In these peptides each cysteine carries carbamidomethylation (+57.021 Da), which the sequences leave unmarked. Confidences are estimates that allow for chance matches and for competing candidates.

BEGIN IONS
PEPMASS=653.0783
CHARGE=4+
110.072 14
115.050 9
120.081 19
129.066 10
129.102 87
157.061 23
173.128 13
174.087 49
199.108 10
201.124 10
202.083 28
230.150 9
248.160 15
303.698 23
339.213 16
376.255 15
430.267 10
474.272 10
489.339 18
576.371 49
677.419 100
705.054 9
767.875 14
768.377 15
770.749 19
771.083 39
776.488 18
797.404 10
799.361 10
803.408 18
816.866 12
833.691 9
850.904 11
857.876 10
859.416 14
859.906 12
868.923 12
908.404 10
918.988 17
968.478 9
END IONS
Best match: NSPTFKSFEERVETT[Phospho]VTSLKTK
Confidence: toss-up
Lower-ranked matches: NSPTFKSFEERVET[Phospho]TVTSLKTK, long shot; NSPTFKS[Phospho]FEERVETTVTSLKTK, long shot
Too few site-determining ions to place the modification firmly.
Organism: Homo sapiens | Measured neutral mass: 2608.284 Da
Explained peaks (first sequence): 248.160 is y2; 376.255 is y3; 489.339 is y4; 576.371 is y5; 677.419 is y6; 339.213 is y6^2+; 776.488 is y7; 803.408 is y20^3+; 202.083 is b2; 129.102 is y1-H2O; 230.150 is y2-H2O; 430.267 is y8-H3PO4^2+; 918.988 is y16-H3PO4^2+; 908.404 is b15-H2O^2+; 968.478 is b17-H3PO4^2+; 174.087 is a2; 173.128 is internal VT-CO; 199.108 is internal PT; 201.124 is internal VT; 474.272 is internal PTFK; 120.081 is imm F

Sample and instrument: Sample organism: Homo sapiens. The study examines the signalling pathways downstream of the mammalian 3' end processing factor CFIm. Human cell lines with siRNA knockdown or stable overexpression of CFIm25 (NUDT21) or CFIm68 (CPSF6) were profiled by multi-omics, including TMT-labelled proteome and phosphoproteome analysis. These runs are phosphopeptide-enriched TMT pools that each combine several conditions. Experimental condition: material: cultured cells (cell line). Data were collected on Q Exactive HF.